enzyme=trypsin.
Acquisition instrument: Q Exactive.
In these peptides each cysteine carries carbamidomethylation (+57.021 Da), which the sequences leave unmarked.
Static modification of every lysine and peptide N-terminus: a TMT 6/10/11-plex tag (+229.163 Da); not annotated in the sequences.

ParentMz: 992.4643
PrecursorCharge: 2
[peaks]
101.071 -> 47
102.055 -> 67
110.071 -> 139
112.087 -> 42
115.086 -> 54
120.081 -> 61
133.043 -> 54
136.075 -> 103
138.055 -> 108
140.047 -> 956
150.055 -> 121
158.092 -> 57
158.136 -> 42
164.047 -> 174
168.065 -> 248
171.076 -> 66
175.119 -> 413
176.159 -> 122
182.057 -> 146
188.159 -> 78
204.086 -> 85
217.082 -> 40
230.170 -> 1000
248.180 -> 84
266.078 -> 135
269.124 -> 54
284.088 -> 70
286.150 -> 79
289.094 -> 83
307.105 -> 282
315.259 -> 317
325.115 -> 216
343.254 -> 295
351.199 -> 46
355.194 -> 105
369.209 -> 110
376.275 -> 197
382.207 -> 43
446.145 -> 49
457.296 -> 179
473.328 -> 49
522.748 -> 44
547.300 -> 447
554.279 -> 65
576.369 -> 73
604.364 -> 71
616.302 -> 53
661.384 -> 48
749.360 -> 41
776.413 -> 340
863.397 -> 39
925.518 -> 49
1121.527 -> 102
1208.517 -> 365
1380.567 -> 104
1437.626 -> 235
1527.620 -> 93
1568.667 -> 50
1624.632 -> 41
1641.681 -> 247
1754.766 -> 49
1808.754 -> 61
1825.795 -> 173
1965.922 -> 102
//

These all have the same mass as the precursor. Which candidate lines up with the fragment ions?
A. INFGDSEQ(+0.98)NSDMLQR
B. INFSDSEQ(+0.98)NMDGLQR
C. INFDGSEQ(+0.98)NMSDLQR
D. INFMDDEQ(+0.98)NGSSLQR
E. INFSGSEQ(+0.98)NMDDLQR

Option A. The counts of b and y ions that match are 15 for A, 8 for B, 13 for C, 8 for D and 8 for E.

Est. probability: 0.95
Identified fragments: 230.170 (tag ion), 547.300 (y(4)), 175.119 (y(1)), 1208.517 (y(10)), 776.413 (b(5)), 315.259 (a(1)), 343.254 (b(1)), 1641.681 (y(14)), 1437.626 (b(11)), 457.296 (b(2)), 1380.567 (y(12)), 1121.527 (b(8)), 286.150 (y(2)-NH3), 576.369 (a(3)), 604.364 (b(3)), 102.055 (imm(E)), 120.081 (imm(F)), 158.092 (y(1)-NH3), 1568.667 (b(12)), 661.384 (b(4)), 101.071 (imm(Q)), 112.087 (imm(R-NH3)), 749.360 (y(6)), 863.397 (y(7))